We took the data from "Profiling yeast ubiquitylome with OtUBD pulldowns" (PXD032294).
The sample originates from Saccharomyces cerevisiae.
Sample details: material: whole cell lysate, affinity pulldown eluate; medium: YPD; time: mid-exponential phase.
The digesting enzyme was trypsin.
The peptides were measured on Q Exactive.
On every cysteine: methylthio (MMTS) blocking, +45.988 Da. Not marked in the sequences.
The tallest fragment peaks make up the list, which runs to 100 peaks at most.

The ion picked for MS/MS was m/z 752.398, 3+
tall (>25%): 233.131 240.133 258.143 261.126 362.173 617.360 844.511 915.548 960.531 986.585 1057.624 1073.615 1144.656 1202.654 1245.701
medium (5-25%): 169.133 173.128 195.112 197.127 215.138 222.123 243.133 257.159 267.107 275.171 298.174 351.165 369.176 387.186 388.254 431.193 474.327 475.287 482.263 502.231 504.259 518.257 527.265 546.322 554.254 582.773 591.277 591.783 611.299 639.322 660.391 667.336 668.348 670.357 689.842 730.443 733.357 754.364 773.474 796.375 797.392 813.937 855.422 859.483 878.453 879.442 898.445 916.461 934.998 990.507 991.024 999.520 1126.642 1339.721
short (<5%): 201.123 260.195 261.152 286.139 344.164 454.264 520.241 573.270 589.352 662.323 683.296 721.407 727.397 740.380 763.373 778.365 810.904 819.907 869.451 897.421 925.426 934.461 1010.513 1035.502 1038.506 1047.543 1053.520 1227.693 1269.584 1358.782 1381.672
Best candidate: EKELESSIHELTEIAASLQK
Probability: 99%
Molecular formula: C97H163N25O36
Calculated mass: 2254.1693 Da
Share of listed intensity explained: 45%
Bonds covered: 15 of 19
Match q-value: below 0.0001
Taxon: Saccharomyces cerevisiae
Observed mass: 2254.172 Da
Order not fixed by the main ion series: E1-K2, S6-I8, Q19-K20
Peaks accounted for: int(SI-CO) 173.13 | int(LT-H2O) 197.13 | int(SI) 201.12 | int(LT) 215.14 | b2-H2O 240.13 | int(EL) 243.13 | y2-H2O 257.16 | b2 258.14 | int(HE) 267.11 | y2 275.17 | b3-H2O 369.18 | b3 387.19 | y3 388.25 | y4 475.29 | b4-H2O 482.26 | b9-H2O++ 518.26 | b9++ 527.27 | y5 546.32 | b10-H2O++ 582.77 | b10++ 591.78 | b5-H2O 611.30 | y6 617.36 | b11-H2O++ 639.32 | y12++ 670.36 | b12-H2O++ 689.84 | y7 730.44 | b13-H2O++ 754.36 | b13++ 763.37 | b14-H2O++ 810.90 | y15++ 813.94 | b14++ 819.91 | b15++ 855.42 | y8 859.48 | y16-H2O++ 869.45 | y16++ 878.45 | b8-H2O 898.45 | b8 916.46 | b17++ 934.46 | y17++ 935.00 | y9 960.53 | y18-H2O++ 990.51 | y18++ 999.52 | b9-H2O 1035.50 | b9 1053.52 | y10 1073.62 | y11 1202.65 | y12 1339.72